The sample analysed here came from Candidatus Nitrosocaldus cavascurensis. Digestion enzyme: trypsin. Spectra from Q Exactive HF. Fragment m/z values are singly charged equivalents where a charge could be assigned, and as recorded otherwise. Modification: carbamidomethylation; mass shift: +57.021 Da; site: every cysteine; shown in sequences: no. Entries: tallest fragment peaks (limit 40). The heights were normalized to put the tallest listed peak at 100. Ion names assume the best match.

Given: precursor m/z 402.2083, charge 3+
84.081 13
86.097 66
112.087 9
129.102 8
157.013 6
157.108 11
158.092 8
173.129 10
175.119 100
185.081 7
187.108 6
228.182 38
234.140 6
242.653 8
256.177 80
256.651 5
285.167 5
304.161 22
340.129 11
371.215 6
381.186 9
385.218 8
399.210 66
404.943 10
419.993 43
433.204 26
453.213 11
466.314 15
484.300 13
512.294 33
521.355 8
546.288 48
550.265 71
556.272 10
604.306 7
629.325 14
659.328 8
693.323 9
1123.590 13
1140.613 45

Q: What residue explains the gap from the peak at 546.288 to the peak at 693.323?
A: Here the gap is 147.035, a match for methionine (M) with oxidation with its residue mass of 147.035.

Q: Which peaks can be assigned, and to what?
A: 86.097 -> imm L/I | 112.087 -> imm R-NH3 | 157.108 -> y1-H2O | 158.092 -> y1-NH3 | 175.119 -> y1 | 256.651 -> b4²⁺ | 285.167 -> b2 | 304.161 -> y2 | 371.215 -> a3 | 399.210 -> b3 | 433.204 -> y3 | 484.300 -> a4 | 512.294 -> b4 | 546.288 -> y4 | 629.325 -> y5-CH4SO | 659.328 -> b5 | 693.323 -> y5

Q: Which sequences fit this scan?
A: RQNLM(ox)LEER
Chance of being right: 99%

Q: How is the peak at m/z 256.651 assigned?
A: Assignment for m/z 256.651: b4²⁺, i.e. the first 4 residues (RQNL), charge 2+.

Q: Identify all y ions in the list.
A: y1, y2, y3, y4 and y5.